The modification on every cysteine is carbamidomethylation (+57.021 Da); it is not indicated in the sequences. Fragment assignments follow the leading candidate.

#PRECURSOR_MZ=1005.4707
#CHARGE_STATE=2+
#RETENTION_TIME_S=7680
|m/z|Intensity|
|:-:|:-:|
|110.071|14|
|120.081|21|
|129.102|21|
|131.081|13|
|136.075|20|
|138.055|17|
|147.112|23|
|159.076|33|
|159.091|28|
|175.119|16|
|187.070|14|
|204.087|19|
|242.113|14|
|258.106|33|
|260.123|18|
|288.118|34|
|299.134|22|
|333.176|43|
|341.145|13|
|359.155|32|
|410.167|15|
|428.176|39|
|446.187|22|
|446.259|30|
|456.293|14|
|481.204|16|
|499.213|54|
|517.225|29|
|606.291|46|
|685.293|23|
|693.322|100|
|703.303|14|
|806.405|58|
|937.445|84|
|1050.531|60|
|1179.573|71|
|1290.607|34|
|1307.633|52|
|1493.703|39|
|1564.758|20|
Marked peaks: 147.11 y1 +K, 333.18 y3 +GE, 446.26 y4 +L, 606.29 y5 +C, 693.32 y6 +S, 806.41 y7 +L, 937.45 y8 +M, 1050.53 y9 +I, 1179.57 y10 +E, 1307.63 y11 +Q, 1493.70 y12 +W, 1564.76 y13 +A, 159.08 b2 +SA, 260.12 b3 +T, 446.19 b5 +GE, 517.23 b6 +A, 703.30 b7 +W, 129.10 y1-H2O, 1290.61 y11-NH3, 242.11 b3-H2O, 299.13 b4-H2O, 428.18 b5-H2O, 499.21 b6-H2O, 685.29 b7-H2O, 131.08 a2, 187.07 int. GE, 258.11 int. QE, 288.12 int. TGE, 359.16 int. ATGE, 159.09 immonium W
Proposed peptide: SATGEAWQEIMLSCLGEK
Match confidence: near certain, 99%
Elemental formula: C85H136N22O30S2
Intensity explained: 87%
Bond coverage: 14 of 17
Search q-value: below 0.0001

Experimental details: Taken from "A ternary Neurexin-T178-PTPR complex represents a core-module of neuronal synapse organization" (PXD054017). Species listed for the study: Mus musculus and Rattus norvegicus. Multi-epitope affinity purifications with many antibodies against synaptic proteins, using solubilized mouse brain membranes, were analysed by label-free MS to map trans-synaptic protein networks; IgG and target-knockout APs serve as negative controls. Knockdown of the tetraspanin T178B in cultured neurons tested its role in the Neurexin-T178-PTPR core module. The sample: material: brain membrane fraction; treatment: none (input membranes); method: Q Exactive HF-X, HCD top25. enzyme=trypsin. Method used for fragmentation: HCD.